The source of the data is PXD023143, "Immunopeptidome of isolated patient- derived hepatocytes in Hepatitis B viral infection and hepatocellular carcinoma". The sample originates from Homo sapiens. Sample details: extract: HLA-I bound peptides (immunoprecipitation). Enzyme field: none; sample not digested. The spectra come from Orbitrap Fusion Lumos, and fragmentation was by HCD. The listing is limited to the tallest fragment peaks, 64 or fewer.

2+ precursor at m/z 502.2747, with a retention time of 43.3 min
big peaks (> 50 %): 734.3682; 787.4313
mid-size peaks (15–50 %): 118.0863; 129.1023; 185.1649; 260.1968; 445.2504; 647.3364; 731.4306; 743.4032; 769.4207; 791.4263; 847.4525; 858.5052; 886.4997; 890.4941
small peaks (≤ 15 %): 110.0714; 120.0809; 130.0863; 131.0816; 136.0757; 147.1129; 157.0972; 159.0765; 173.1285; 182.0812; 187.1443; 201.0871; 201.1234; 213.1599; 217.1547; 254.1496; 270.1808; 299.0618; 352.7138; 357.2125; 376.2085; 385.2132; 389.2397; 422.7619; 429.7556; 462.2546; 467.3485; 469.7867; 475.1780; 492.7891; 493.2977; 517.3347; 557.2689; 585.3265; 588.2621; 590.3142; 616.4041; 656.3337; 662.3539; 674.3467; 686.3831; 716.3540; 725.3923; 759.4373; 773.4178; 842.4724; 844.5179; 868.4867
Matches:
1. GVISGGASDLK	0.99
Modified residues: none | Calculated monoisotopic mass: 1002.5346 Da | Bonds covered: 7 of 10 | Protein: Structural maintenance of chromosomes protein 1A (SMC1A, Q14683) | Location: 650-660 | Observed mass: 1002.535 Da | Residues the ladder does not order: G1-V2, G6-A7, S8-D9
Peak assignments: 734.3682 y8+; 129.1023 a2+; 647.3364 y7+; 847.4525 y9+; 260.1968 y2+; 157.0972 b2+; 147.1129 y1+; 590.3142 y6+; 270.1808 b3+; 462.2546 y4+; 716.3540 y8-H2O+; 130.0863 y1-NH3+; 357.2125 b4+
Apparently also in the isolation window: IVDRTTTVV, charge 2, m/z 502.29; its peaks: 118.0863 y1+; 213.1599 b2+; 217.1547 y2+; 686.3831 b6+; 787.4313 b7+; 791.4263 y7+; 886.4997 b8+; 890.4941 y8+